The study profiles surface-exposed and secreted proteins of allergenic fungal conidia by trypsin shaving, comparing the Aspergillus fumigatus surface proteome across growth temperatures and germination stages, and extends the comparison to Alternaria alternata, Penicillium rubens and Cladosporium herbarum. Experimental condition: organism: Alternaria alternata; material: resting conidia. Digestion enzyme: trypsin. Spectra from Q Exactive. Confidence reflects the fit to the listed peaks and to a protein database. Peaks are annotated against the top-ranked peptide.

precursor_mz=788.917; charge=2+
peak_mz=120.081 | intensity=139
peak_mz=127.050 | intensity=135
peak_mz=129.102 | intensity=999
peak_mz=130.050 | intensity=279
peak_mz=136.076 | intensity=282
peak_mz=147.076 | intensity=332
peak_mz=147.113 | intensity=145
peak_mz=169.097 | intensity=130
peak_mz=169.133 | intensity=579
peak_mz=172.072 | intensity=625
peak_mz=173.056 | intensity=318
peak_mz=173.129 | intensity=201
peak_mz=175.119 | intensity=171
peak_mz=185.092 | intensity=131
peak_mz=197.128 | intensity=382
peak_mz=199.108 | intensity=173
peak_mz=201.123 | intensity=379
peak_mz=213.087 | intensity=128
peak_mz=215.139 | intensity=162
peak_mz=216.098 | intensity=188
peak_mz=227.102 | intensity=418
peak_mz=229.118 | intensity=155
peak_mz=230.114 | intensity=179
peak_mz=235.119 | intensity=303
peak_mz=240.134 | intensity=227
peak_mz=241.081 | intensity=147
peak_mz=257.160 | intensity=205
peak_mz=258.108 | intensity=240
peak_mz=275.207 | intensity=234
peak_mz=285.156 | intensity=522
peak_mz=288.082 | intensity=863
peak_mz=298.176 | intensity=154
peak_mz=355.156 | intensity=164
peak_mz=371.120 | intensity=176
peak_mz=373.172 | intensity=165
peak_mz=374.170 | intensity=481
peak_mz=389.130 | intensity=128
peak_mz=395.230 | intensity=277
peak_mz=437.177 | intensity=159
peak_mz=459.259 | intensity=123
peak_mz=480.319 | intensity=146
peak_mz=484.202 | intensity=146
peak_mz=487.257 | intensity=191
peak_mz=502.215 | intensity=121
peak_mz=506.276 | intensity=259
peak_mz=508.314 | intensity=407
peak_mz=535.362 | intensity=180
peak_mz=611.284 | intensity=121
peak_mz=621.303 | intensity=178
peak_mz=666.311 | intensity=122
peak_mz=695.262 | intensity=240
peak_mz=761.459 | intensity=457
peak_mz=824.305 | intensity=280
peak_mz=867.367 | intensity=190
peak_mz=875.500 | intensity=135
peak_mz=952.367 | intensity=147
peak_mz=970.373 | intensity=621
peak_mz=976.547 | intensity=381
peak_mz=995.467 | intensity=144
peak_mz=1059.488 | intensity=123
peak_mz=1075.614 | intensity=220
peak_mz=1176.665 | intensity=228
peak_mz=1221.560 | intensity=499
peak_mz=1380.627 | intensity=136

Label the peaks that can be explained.
129.102 (y1-H2O+) | 288.082 (b3+) | 374.170 (int. PEF) | 761.459 (y6+) | 976.547 (y8+) | 173.056 (b2+) | 275.207 (y2+) | 1176.665 (y10+) | 1075.614 (y9+) | 487.257 (int. PEFI) | 535.362 (y4+) | 484.202 (b5-H2O+) | 147.113 (y1+) | 120.081 (imm(F)) | 875.500 (y7+) | 502.215 (b5+)

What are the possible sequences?
GDDLTVTNPEFIKK [very strong]

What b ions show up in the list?
b2, b3 and b5.

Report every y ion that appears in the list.
y1, y2, y4, y6, y7, y8, y9 and y10.